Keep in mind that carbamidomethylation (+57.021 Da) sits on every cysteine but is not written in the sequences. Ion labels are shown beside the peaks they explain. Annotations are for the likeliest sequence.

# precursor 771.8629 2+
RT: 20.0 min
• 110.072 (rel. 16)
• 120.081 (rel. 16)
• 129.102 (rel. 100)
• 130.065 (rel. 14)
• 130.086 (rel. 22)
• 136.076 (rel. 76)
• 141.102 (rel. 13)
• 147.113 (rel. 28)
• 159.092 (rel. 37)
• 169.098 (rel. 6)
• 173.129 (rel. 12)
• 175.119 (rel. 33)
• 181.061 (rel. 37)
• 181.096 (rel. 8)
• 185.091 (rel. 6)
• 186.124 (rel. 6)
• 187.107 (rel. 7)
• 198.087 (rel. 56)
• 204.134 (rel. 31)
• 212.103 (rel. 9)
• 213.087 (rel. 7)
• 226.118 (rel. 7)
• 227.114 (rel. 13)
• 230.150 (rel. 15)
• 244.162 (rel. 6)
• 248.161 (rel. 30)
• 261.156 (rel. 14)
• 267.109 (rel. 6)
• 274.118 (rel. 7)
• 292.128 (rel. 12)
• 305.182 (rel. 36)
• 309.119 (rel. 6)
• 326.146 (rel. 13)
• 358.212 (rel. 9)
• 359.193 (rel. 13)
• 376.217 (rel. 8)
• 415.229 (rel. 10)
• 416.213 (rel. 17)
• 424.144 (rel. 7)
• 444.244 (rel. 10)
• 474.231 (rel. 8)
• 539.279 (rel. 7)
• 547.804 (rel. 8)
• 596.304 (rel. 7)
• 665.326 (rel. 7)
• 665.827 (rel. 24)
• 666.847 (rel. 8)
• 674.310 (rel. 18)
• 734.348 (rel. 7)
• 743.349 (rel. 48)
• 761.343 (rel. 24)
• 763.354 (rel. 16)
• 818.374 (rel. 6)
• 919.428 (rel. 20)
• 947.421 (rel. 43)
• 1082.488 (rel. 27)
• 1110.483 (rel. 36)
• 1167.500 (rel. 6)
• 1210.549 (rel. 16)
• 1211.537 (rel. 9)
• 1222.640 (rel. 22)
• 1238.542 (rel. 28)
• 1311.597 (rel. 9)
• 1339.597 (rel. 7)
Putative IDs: no reliable match
Precursor neutral mass: 1541.711 Da

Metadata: Material from Homo sapiens was analysed. Conditions of this sample: strain: HBLAK; material: cultured cells; genotype: empty vector control; health: benign urothelial; medium: CnT-Prime epithelial culture medium. Digestion was done with trypsin. Instrument: Q Exactive; fragmentation: HCD.